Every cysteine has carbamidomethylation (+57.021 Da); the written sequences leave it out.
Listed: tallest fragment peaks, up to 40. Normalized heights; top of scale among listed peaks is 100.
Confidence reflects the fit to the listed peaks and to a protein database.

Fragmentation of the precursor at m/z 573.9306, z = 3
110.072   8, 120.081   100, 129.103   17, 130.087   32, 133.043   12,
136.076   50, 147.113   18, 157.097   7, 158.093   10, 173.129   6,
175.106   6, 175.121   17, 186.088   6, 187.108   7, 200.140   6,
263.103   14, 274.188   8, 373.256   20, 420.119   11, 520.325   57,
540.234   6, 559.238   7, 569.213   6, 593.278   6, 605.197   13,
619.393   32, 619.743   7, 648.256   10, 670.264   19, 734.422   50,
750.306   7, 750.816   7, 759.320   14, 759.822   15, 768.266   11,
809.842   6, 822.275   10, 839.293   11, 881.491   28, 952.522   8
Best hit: NACGSDYAFDVFVVR, probability 0.99
Modifications: only the fixed ones
Calculated monoisotopic mass: 1718.7723 Da
Explained intensity: 68%
Bonds covered: 10 of 14
Protein: NADH:ubiquinone oxidoreductase core subunit V1 (NDUFV1, A0A8V0ZN13)
Stretches of unproven order: N1-A2, C3-D6
Fragment ions:
110.072   8 "?", 120.081   100 "immonium F", 129.103   17 "?", 130.087   32 "?", 133.043   12 "immonium C(cam)",
136.076   50 "immonium Y", 147.113   18 "?", 157.097   7 "?", 158.093   10 "a(2)", 173.129   6 "?",
175.106   6 "?", 175.121   17 "y(1)", 186.088   6 "b(2)", 187.108   7 "?", 200.140   6 "?",
263.103   14 "internal FD", 274.188   8 "y(2)", 373.256   20 "y(3)", 420.119   11 "internal CGSD", 520.325   57 "y(4)",
540.234   6 "?", 559.238   7 "?", 569.213   6 "?", 593.278   6 "?", 605.197   13 "b(6)",
619.393   32 "y(5)", 619.743   7 "?", 648.256   10 "?", 670.264   19 "?", 734.422   50 "y(6)",
750.306   7 "?", 750.816   7 "?", 759.320   14 "?", 759.822   15 "?", 768.266   11 "b(7)",
809.842   6 "?", 822.275   10 "b(8)-NH3", 839.293   11 "b(8)", 881.491   28 "y(7)", 952.522   8 "y(8)"

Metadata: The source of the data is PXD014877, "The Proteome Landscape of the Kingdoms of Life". The sample: organism: Gallus gallus; fraction: high-pH fraction 7. Digest: trypsin. How were the spectra acquired? On Q Exactive, using HCD.